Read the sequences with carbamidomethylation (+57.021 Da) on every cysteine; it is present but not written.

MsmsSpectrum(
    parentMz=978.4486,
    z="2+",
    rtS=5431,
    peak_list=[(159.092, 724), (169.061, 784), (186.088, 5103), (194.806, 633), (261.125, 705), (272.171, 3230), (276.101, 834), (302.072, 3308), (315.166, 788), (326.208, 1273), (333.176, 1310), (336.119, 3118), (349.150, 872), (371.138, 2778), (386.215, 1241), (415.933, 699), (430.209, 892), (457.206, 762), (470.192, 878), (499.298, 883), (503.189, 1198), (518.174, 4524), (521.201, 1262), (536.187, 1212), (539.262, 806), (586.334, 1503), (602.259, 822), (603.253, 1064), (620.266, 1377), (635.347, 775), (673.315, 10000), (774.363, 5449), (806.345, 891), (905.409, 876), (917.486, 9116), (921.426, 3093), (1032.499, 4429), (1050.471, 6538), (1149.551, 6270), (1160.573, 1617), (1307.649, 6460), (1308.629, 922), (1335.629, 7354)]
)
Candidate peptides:
* EMQM(ox)IFQDPYASLNPR, 0.98
PTMs: oxidation on M4; Calculated monoisotopic mass: 1954.8917 Da; Precursor mass error: -4.6 ppm; Intensity explained: 36%; Cleavages seen: 9 of 15; From protein: ABC transporter ATP-binding protein (BSQ49_01080, A0A3S6QM41); Position in protein: 92-107; Precursor neutral mass: 1954.883 Da
Identified fragments: y2 (272.171) | y3 (386.215) | y4 (499.298) | y5 (586.334) | y8 (917.486) | y9 (1032.499) | y10 (1160.573) | y11 (1307.649) | b4 (536.187) | y15-17^2 (905.409) | b3-18 (371.138) | b4-18 (518.174) | internal-SLN (315.166)
Probable second peptide in the scan: GQYGDVWVEFTPNEEGK (2+), giving b2 (186.088) | y3 (333.176) | b3 (349.150) | b5 (521.201) | b6 (620.266) | y6 (673.315) | y7 (774.363) | b7 (806.345) | y9 (1050.471) | y10 (1149.551) | y11 (1335.629)

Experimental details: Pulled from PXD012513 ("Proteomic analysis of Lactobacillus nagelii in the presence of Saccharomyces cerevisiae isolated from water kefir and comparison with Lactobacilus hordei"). Sample details: organism: Liquorilactobacillus hordei; strain: TMW 1.1822; material: whole culture cells; treatment: none (single culture); time: 10 hour; medium: water kefir medium. Cleavage enzyme: trypsin. Note that the data were acquired on Q Exactive HF with HCD fragmentation.